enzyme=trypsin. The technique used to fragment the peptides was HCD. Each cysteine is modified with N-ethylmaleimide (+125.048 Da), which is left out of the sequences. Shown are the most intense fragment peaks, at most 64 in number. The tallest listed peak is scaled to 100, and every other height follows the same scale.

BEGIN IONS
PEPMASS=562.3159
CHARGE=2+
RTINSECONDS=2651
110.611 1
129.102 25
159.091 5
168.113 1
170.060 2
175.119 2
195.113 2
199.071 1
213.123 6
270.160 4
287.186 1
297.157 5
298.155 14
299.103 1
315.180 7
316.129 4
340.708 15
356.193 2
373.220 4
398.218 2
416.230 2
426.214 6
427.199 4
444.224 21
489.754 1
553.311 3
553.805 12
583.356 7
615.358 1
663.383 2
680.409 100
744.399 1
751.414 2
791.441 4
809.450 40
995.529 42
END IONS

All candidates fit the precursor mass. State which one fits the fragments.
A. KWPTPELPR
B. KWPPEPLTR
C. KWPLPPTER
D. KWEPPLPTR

D, that is, KWEPPLPTR. For the b and y ions, the match counts are 4 for A, 5 for B, 4 for C and 10 for D.

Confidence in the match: 0.99
Matched peaks: y(6) at 680.409 | y(8) at 995.529 | y(7) at 809.450 | b(3) at 444.224 | y(6)++ at 340.708 | b(2)-NH3 at 298.155 | precursor-NH3++ at 553.805 | y(5) at 583.356 | b(2) at 315.180 | b(3)-H2O at 426.214 | Imm-W at 159.091 | y(3) at 373.220 | y(7)-H2O at 791.441 | b(3)-NH3 at 427.199 | int(WE) at 316.129 | precursor-H2O++ at 553.311 | y(1) at 175.119 | y(6)-NH3 at 663.383 | a(3) at 416.230 | b(6) at 751.414 | y(3)-NH3 at 356.193 | int(PP) at 195.113 | a(2) at 287.186 | y(8)-NH3++ at 489.754